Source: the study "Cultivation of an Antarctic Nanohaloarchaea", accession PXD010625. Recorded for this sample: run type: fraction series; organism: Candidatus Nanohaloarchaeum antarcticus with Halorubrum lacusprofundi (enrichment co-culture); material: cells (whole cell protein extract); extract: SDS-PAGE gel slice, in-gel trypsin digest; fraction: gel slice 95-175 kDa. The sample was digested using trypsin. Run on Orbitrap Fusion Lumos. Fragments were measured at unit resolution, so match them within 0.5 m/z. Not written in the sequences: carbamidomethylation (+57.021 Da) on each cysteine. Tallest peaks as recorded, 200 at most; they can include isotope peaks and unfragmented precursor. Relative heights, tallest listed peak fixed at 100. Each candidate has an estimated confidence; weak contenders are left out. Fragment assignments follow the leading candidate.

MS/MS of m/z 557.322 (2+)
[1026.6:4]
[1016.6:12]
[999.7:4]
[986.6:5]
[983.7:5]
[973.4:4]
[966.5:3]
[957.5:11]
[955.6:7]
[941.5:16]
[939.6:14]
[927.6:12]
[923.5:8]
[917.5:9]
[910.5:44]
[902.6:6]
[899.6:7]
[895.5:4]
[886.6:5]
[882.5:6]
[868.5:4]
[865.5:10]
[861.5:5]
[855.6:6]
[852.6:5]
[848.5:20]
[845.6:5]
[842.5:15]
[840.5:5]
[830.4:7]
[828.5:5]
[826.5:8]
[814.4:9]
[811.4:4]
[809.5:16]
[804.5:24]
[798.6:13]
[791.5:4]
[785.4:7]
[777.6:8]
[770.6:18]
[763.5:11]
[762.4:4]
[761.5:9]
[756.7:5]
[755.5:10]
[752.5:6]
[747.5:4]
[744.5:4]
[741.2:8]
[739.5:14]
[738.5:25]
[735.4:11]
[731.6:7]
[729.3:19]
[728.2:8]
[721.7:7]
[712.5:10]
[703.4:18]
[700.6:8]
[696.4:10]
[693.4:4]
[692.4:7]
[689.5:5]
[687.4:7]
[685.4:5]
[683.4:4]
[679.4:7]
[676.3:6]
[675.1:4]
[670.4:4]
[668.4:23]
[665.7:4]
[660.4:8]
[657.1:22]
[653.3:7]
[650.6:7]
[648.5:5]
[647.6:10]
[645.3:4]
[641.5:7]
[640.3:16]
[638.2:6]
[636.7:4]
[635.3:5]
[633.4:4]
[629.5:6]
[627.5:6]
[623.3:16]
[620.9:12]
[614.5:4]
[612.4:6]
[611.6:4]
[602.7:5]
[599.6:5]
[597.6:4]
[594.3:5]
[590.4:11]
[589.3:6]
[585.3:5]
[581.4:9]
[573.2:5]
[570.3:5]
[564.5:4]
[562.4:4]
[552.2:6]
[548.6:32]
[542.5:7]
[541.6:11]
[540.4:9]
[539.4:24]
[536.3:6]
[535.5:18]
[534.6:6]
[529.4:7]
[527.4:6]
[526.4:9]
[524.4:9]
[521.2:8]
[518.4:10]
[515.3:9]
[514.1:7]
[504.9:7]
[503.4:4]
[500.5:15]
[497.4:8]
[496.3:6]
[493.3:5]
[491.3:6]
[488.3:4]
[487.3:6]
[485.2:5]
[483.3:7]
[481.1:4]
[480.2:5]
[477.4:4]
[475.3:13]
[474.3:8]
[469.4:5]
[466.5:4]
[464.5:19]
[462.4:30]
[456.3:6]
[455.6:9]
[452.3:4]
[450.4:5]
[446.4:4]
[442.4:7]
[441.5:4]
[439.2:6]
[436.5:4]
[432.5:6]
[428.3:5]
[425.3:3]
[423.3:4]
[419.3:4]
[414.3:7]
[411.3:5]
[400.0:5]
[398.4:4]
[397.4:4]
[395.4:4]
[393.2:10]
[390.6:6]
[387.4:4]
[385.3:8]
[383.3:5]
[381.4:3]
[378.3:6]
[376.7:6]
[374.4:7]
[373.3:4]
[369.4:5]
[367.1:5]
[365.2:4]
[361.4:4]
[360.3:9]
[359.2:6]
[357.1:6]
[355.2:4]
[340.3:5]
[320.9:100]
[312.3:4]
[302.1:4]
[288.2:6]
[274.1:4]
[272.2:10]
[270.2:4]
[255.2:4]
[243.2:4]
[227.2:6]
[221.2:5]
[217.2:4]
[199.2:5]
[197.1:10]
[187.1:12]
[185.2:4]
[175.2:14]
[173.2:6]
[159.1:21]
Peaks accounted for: a_2 (159.1); y_1 (175.2); b_2 (187.1); b_3-H2O (270.2); y_2 (272.2); b_3 (288.2); y_5++ (320.9); b_4 (359.2); y_3 (385.3); y_8++ (464.5); b_5 (474.3); p-H2O++ (548.6); b_6 (573.2); y_5 (640.3); y_5 M+1 (641.5); b_7 (729.3); y_6-NH3 (738.5); y_6-NH3 M+1 (739.5); y_6 (755.5); y_6 M+1 (756.7); y_7-NH3 (809.5); y_7 (826.5); b_8 (842.5); y_8-NH3 (910.5); y_8 (927.6); b_9 (939.6); y_9 (1026.6)
Top candidate: SVTADVRIPR (99%)
Modified residues: none; Elemental formula: C47H84N16O15; Backbone bonds with an ion: 9 of 9; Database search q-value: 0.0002; Measured neutral mass: 1112.629 Da; Stretches of unproven order: none